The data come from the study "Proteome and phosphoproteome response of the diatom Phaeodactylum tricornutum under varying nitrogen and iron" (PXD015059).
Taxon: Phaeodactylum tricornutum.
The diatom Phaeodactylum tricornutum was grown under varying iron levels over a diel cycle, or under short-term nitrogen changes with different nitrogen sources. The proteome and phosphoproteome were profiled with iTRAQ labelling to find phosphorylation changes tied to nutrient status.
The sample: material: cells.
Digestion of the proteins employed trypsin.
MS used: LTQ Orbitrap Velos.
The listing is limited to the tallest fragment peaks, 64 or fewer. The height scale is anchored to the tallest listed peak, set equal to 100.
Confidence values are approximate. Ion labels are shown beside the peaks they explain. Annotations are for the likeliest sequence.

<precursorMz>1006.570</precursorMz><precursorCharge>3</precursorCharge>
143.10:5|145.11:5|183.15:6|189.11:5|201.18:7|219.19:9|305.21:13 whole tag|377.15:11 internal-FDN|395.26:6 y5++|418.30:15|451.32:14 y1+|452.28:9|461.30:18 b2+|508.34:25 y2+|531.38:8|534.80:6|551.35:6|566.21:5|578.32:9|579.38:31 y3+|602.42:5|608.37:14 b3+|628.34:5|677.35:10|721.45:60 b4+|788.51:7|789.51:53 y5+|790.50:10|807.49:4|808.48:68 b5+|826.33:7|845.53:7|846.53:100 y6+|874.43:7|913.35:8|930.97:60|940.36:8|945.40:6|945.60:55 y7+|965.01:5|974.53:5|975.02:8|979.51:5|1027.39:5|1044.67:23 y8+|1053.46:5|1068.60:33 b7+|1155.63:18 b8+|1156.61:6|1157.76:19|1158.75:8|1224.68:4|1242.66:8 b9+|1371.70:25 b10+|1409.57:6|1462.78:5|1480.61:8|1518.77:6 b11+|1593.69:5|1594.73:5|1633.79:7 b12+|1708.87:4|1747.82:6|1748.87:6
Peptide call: (itraq8)-GVFISPYSSEFDNILVVGPIAGK(itraq8)
Conf.: 99%
Modified residues: an iTRAQ 8-plex tag on the N-terminus and an iTRAQ 8-plex tag on K23 | Elemental formula: C127[13C]14H221N31[15N]2O39 | Matched intensity: 62% | Bonds covered: 17 of 22 | Protein match: Cytochrome f (petA, A0T0C9) | Location: 129-151 | Observed mass: 3016.688 Da | Order taken from the database: G1-V2, P6-Y7, N13-L15, P19-I20